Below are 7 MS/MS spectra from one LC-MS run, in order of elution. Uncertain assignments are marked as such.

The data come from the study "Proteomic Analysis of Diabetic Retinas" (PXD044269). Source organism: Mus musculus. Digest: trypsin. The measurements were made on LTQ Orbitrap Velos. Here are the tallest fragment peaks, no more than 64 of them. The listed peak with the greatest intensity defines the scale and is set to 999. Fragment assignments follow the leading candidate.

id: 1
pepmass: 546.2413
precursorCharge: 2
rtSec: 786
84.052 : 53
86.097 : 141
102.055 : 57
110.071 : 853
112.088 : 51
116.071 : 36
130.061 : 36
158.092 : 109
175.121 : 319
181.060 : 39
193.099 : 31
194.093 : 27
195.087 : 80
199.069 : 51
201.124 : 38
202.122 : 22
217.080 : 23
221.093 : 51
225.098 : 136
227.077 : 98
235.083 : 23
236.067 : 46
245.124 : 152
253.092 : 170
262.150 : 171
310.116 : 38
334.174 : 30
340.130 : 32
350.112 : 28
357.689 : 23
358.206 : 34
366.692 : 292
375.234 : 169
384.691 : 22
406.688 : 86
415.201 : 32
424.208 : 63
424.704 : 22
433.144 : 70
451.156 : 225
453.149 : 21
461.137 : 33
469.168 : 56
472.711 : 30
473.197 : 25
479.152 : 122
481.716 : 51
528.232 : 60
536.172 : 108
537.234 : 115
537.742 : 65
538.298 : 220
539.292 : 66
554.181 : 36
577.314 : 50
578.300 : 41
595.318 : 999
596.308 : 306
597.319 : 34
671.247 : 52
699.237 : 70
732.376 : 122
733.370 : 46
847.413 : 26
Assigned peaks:
175.121 y1
262.150 y2
375.234 y3
538.298 y4
595.318 y5
732.376 y6
366.692 y6^2
847.413 y7
424.208 y7^2
481.716 y8^2
554.181 b5
158.092 y1-17
245.124 y2-17
358.206 y3-17
577.314 y5-18
357.689 y6-18^2
415.201 y7-18^2
472.711 y8-18^2
479.152 b4-18
536.172 b5-18
699.237 b6-18
102.055 a1
217.080 a2
537.234 parent-18^2
195.087 internal HG
201.124 internal IS
221.093 internal GY
225.098 internal DH-28
253.092 internal DH
310.116 internal DHG
334.174 internal GYI
86.097 Imm-L/I
110.071 Imm-H
112.088 Imm-R-17
Matches:
1. Q(+0.98)DDHGYISR (confident)
Modifications: deamidation on Q1
Mass error: +0.1 ppm
Observed mass: 1090.468 Da
Residues the ladder does not order: none

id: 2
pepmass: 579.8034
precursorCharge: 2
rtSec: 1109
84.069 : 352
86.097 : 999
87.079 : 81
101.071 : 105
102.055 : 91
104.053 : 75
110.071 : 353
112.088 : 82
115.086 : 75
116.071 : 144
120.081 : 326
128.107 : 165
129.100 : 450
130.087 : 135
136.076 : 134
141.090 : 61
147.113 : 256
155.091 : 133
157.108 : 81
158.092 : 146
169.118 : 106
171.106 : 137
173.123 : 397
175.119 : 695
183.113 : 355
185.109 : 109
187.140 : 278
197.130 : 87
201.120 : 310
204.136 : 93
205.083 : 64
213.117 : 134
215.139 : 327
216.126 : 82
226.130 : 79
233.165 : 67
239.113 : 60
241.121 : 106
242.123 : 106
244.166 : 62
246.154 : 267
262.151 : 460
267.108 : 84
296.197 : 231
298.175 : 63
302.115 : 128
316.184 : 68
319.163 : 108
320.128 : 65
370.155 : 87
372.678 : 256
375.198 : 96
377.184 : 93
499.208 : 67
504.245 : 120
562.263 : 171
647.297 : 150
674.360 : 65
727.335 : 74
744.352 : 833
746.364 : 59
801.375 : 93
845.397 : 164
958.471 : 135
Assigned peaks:
175.119 y1
246.154 y2
375.198 y3
504.245 y4
647.297 y5
744.352 y6
372.678 y6^2
845.397 y7
958.471 y8
201.120 b2
157.108 y1-18
158.092 y1-17
183.113 b2-18
296.197 b3-18
197.130 internal TL-18
215.139 internal TL
298.175 internal TLT-18
316.184 internal TLT
86.097 Imm-L/I
102.055 Imm-E
112.088 Imm-R-17
Matches:
1. VTLTPE(+14.02)EEAR (leaning)
2. VTLTPEE(+14.02)EAR (doubtful)
The doubt is over which residue is modified.
Observed mass: 1157.592 Da

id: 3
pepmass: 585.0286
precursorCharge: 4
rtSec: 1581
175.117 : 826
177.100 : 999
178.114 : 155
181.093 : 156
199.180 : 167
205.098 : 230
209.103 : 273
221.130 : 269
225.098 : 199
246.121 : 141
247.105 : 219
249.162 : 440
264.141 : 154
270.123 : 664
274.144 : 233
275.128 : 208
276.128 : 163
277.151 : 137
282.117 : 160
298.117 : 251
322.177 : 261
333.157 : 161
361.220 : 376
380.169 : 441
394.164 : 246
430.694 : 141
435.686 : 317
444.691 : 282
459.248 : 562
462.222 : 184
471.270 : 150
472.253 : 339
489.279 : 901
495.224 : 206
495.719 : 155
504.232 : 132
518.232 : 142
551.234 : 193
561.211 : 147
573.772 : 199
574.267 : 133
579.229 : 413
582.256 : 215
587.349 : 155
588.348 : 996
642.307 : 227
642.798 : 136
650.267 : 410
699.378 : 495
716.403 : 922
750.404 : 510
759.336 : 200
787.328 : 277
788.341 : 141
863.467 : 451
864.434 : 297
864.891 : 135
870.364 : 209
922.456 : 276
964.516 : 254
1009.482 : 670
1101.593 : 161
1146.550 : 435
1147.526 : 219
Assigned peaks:
175.117 y1
459.248 y3
587.349 y4
750.404 y5
922.456 y7
1009.482 y8
1146.550 y9
573.772 y9^2
642.307 y10^2
205.098 b2
333.157 b3
177.100 a2
588.348 y4 iso1
Matches:
1. GFQYILESDHHSGDYKHFR picked at isotope +1 (confident)
Modifications: none
Observed mass: 2336.085 Da (M+1 peak)
Residues the ladder does not order: G1-F2, Y4-D9, G13-D14, H17-F18

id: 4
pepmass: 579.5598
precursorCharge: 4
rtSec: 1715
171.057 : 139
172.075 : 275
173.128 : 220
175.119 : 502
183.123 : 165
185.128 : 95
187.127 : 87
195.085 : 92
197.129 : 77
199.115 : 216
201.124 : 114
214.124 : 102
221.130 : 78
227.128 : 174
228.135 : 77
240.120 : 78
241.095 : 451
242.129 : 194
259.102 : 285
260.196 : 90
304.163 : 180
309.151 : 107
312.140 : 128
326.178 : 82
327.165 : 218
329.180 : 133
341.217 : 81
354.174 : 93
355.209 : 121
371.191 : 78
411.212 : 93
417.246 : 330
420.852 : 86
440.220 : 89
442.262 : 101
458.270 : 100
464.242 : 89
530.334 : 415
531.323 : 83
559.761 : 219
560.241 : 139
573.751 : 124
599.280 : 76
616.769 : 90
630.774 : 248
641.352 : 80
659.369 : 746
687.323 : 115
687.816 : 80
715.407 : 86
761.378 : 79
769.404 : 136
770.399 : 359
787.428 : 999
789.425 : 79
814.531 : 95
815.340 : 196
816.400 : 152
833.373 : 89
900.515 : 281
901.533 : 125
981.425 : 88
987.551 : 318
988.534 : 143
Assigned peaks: none made
Matches: none found
Observed mass: 2314.210 Da

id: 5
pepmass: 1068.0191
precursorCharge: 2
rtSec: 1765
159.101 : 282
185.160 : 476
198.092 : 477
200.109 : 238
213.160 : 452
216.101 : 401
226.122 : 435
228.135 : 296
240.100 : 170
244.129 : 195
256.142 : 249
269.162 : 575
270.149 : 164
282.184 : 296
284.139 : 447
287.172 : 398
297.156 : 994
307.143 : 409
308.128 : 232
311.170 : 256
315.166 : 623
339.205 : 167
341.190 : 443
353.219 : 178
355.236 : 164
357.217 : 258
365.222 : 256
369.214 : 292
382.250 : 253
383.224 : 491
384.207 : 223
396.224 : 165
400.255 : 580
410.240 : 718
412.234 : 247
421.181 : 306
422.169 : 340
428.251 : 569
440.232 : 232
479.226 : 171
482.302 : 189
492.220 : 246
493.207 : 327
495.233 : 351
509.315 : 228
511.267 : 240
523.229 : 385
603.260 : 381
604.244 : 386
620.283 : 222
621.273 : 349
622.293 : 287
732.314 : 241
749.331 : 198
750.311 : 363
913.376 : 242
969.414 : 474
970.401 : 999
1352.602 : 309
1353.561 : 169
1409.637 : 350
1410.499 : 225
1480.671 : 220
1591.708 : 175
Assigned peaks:
307.143 y2
422.169 y3
493.207 y4
621.273 y5
750.311 y6
913.376 y7
970.401 y8
1352.602 y11
1409.637 y12
1480.671 y13
216.101 b3
315.166 b4
428.251 b5
604.244 y5-17
732.314 y13-17^2
1591.708 y14-17
297.156 b4-18
410.240 b5-18
509.315 b6-18
287.172 a4
400.255 a5
244.129 internal GSV
357.217 internal GSVL
440.232 internal GPWV
Matches:
1. AGSVLVQAGPWVGYEQAN(+0.98)C(+57.02)K (fairly confident)
Modifications: deamidation on N18 and carbamidomethylation on C19
Mass error: +3.9 ppm
Observed mass: 2134.024 Da
Residues the ladder does not order: A1-S3, V6-Q7, P10-V12, C19-K20

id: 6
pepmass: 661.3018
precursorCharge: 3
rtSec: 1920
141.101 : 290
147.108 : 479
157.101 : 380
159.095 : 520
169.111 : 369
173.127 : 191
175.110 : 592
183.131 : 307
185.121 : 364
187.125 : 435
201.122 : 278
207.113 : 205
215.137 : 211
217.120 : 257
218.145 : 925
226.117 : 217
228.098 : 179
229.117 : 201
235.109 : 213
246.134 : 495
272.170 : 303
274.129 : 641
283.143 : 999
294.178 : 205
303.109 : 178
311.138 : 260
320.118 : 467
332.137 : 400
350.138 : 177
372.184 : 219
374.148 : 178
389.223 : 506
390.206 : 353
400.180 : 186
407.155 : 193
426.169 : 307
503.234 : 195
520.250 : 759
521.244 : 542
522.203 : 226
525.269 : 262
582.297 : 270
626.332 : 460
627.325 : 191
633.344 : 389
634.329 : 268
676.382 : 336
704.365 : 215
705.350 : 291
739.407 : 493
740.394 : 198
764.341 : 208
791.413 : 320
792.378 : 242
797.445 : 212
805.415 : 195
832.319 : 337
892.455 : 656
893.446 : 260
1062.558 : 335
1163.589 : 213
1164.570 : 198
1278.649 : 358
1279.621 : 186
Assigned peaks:
520.250 y5
633.344 y6
704.365 y7
791.413 y8
311.138 b2
426.169 b3
832.319 b7
201.122 y2-17
372.184 y4-17
503.234 y5-17
283.143 a2
Matches:
1. YFDSFGDLSSASAIMGNAK picked at isotope +1 (tentative)
Observed mass: 1980.884 Da (M+1 peak)

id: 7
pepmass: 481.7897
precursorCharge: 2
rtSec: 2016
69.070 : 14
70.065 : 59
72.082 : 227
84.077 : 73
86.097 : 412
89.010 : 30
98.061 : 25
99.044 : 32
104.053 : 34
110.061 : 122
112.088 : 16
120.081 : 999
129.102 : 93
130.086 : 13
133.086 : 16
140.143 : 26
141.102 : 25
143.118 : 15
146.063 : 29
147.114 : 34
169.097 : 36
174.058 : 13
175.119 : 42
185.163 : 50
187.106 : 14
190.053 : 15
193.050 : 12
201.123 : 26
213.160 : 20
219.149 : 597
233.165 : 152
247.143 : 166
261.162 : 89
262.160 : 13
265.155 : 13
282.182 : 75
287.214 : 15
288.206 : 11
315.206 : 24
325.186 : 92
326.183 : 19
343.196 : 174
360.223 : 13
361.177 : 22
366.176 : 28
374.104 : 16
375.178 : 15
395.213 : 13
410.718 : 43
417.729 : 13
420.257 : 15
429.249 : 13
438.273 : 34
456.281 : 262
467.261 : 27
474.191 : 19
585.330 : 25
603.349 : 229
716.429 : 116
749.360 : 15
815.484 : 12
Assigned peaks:
147.114 y1
343.196 y3
456.281 y4
603.349 y5
716.429 y6
247.143 b2
129.102 y1-18
130.086 y1-17
325.186 y3-18
438.273 y4-18
219.149 a2
185.163 internal VI-28
213.160 internal VI
233.165 internal IF-28
261.162 internal IF
72.082 Imm-V
86.097 Imm-L/I
120.081 Imm-F
Matches:
1. FVIFLD(-18.01)VK (fairly confident)
Modifications: dehydration on D6
Mass error: +1.2 ppm
Observed mass: 961.565 Da
Residues the ladder does not order: F1-V2, D6-V7